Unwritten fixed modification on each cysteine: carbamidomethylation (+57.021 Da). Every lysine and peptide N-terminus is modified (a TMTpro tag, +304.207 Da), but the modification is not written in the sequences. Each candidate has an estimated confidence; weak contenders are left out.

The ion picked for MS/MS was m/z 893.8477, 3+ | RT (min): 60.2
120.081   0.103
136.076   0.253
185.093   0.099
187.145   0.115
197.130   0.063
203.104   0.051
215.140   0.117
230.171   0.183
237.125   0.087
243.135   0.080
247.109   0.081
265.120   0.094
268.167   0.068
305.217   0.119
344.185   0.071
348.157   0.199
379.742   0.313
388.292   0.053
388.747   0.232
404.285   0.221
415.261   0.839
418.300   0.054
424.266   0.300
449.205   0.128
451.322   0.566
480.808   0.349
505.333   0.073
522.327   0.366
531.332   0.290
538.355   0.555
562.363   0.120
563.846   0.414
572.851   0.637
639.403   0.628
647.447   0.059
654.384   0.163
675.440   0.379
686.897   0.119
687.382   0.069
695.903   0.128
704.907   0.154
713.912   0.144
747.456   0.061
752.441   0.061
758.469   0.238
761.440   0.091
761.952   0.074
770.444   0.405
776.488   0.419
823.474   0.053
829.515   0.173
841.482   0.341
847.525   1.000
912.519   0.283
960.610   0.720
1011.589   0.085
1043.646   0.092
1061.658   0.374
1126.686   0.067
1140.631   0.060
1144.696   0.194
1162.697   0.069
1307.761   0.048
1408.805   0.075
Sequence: VTGLTALTTYTIEVAAMTSK
Certainty: very high, 99%
Could also be: none
Elemental formula: C107[13C]14H205N23[15N]4O37S | Monoisotopic mass: 2678.5062 Da | Error: +5.6 ppm | Explained intensity: 58% | Backbone bonds with an ion: 16 of 19 | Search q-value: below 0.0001 | Organism: Mus musculus | Neutral mass: 2678.521 Da | Residues whose order the peaks leave open: G3-L4, Y10-I12
Explained peaks: Imm-Y at 136.076, int(TT-H2O) at 185.093, int(LT-CO) at 187.145, int(LT-H2O) at 197.130, int(TT) at 203.104, int(LT) at 215.140, int(TY-CO) at 237.125, int(IE) at 243.135, int(TY-H2O) at 247.109, int(TY) at 265.120, whole tag at 305.217, int(TIE) at 344.185, b1 at 404.285, y1 at 451.322, b2 at 505.333, y2 at 538.355, y3 at 639.403, a4 at 647.447, b4 at 675.440, y4-H2O at 752.441, y4 at 770.444, b5 at 776.488, y5-H2O at 823.474, b6-H2O at 829.515, y5 at 841.482, b6 at 847.525, y6 at 912.519, b7 at 960.610, y7 at 1011.589, b8-H2O at 1043.646, b8 at 1061.658, y8 at 1140.631, b9-H2O at 1144.696, b9 at 1162.697, b10-H2O at 1307.761, b11-H2O at 1408.805

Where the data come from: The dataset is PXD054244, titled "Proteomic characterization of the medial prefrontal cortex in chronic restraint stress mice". The sample derives from Mus musculus. Sample conditions: material: medial prefrontal cortex. The protease used was trypsin. The data come from Orbitrap Fusion Lumos.